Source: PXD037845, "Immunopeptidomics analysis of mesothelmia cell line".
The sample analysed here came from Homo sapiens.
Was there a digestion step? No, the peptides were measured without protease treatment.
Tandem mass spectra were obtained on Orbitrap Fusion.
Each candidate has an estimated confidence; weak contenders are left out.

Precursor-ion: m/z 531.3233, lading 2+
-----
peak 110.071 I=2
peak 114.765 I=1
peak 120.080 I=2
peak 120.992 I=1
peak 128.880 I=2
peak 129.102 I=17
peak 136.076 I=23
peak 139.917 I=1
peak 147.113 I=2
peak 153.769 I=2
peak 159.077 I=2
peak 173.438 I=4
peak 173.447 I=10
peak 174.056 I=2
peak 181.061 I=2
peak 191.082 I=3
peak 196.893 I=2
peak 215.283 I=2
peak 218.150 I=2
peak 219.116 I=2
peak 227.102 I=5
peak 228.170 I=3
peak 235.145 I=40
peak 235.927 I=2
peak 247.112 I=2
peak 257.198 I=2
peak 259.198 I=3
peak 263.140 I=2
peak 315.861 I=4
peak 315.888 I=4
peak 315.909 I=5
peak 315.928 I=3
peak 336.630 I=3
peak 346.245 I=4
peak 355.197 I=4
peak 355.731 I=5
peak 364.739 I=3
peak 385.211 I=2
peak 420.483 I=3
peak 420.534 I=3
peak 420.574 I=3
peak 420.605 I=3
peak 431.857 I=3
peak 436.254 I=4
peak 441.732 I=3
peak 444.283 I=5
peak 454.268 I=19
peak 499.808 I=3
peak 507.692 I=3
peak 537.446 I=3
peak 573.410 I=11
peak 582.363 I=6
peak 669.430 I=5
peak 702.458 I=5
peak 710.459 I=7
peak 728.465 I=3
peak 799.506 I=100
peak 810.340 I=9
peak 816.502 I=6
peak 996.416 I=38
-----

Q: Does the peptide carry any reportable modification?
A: No.

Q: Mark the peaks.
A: 218.150: y2+; 346.245: y3+; 573.410: y5+; 702.458: y6+; 799.506: y7+; 263.140: b2+; 235.145: a2+; 227.102: internal-PE; 228.170: internal-KV; 257.198: internal-KK; 355.197: internal-PEK; 454.268: internal-VPEK; 582.363: internal-PEKVK; 710.459: internal-PEKVKK; 136.076: Imm-Y

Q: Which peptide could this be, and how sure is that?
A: YVPEKVKKA - 95%